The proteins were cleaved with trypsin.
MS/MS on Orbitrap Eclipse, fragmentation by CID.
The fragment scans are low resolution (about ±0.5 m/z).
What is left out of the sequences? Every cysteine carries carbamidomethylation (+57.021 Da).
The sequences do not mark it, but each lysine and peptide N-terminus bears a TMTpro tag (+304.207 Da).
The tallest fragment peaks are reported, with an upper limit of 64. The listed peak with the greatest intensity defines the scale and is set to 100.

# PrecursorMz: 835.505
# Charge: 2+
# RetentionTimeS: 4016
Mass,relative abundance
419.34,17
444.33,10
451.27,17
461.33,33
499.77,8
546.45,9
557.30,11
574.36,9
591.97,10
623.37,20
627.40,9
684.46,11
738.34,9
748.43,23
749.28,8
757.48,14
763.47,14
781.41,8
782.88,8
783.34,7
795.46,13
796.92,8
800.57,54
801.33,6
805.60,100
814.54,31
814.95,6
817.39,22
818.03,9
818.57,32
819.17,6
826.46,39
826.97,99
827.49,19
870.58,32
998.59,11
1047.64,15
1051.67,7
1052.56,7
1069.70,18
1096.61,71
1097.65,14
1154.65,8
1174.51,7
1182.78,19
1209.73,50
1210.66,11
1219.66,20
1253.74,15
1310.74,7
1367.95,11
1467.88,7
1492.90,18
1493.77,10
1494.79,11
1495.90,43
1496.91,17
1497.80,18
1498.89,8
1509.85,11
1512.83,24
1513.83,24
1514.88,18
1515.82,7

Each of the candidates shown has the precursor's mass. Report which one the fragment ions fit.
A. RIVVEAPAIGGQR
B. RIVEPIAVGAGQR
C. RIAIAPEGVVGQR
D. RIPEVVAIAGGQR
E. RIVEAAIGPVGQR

Answer: D
b and y ion matches: 13 for A, 12 for B, 10 for C, 18 for D and 10 for E.

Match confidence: 99%
Assigned peaks: b1 = 461.33, a2 = 546.45, b2-NH3 = 557.30, b2 = 574.36, b8²⁺ = 591.97, b9²⁺ = 627.40, b11²⁺ = 684.46, b12²⁺ = 748.43, b4 = 800.57, parent-H2O²⁺ = 826.97, y9 = 870.58, b6 = 998.59, b7-H2O = 1051.67, b7 = 1069.70, y11 = 1096.61, y11 13C = 1097.65, b8 = 1182.78, y12 = 1209.73, y12 13C = 1210.66, b9 = 1253.74, b10 = 1310.74, b11 = 1367.95, a12 = 1467.88, b12 = 1495.90, b12 13C = 1496.91